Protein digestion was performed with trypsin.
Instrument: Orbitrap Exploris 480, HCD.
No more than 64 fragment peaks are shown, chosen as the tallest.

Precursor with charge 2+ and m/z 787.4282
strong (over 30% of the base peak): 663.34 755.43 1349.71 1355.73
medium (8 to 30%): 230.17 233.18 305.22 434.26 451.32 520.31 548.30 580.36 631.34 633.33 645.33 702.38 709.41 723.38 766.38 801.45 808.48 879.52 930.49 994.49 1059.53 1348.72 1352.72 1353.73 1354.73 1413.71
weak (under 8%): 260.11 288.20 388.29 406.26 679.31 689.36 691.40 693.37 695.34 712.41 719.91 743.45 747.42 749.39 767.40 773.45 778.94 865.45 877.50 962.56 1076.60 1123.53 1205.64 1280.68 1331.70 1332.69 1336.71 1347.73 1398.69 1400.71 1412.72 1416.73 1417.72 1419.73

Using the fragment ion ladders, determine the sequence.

The neutral mass is 1572.842 Da for the 2+ precursor at m/z 787.4282.

y-ion ladder, read starting at the C-terminus, from H2O plus a proton (19.018):
y1 451.32: +432.30 = K(+304.21)
y2 580.36: +129.04 = E
y3 709.41: +129.05 = E
y4 808.48: +99.07 = V
y5 879.52: +71.04 = A
How far from the last y ion to MH+? 694.33 = an unresolved gap

Series: b; read from: N-terminus; start: a proton (1.007):
b1 434.26: +433.25 = E with the terminal +304.21
b2 548.30: +114.04 = N
b3 695.34: +147.04 = M(+15.99)
b4 766.38: +71.04 = A
b5 865.45: +99.07 = V
b6 994.49: +129.04 = E
b7 1123.53: +129.04 = E
Beyond the last b ion, up to the whole peptide (MH+, less water): 432.31 = K(+304.21)

The assignment is (tmtpro)-ENM(ox)AVEEK(tmtpro), and calculation gives its mass as 1572.831 Da.

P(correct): 99%
Assignments: y1 (451.32); y2 (580.36); y3 (709.41); y4 (808.48); y5 (879.52); b1 (434.26); b2 (548.30); b3 (695.34); b4 (766.38); b5 (865.45); b6 (994.49); b7 (1123.53); y3-H2O (691.40); y6-CH4SO (962.56); y7-CH4SO (1076.60); b3-CH4SO (631.34); b4-CH4SO (702.38); b5-CH4SO (801.45); b6-CH4SO (930.49); b7-CH4SO (1059.53); a1 (406.26); a2 (520.31); parent-CH4SO++ (755.43); whole tag (305.22)